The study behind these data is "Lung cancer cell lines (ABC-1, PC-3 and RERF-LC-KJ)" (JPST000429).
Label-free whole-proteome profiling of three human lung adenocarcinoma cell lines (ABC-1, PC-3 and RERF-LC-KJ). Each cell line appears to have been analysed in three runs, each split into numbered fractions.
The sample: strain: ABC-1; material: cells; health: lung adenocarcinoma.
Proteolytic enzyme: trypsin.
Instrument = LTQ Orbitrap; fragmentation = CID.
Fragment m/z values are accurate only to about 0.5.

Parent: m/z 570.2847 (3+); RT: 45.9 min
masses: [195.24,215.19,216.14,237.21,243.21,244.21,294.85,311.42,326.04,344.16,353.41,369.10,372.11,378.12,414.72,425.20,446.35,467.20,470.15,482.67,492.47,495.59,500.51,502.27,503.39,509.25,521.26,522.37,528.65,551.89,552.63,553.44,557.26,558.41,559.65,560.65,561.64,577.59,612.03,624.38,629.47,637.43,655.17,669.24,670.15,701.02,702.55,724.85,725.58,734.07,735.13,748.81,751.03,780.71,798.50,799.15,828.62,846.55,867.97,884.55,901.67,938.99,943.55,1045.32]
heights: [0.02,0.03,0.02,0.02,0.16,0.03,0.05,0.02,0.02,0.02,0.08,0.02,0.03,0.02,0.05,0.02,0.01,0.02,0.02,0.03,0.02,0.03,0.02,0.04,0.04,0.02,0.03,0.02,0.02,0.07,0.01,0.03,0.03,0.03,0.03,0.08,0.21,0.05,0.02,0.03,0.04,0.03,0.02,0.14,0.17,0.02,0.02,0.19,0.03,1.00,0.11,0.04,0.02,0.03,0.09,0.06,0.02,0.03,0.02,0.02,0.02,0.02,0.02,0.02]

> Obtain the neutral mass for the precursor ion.
First m/z − 1.00728, then × 3: 1707.832 Da.

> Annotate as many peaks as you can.
669.24 y12^2, 734.07 y13^2, 798.50 y14^2, 243.21 b2, 372.11 b3, 624.38 b11^2, 724.85 y13-H2O^2, 215.19 a2, 353.41 y6^2 or b6^2

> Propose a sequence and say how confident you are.
LEEDMSLADKDLTTK - 0.99

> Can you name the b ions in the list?
b2, b3 and b11.

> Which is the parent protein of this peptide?
Protein AHNAK2 (AHNAK2, Q8IVF2), residues 1475 to 1489.

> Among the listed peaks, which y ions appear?
y12, y13 and y14.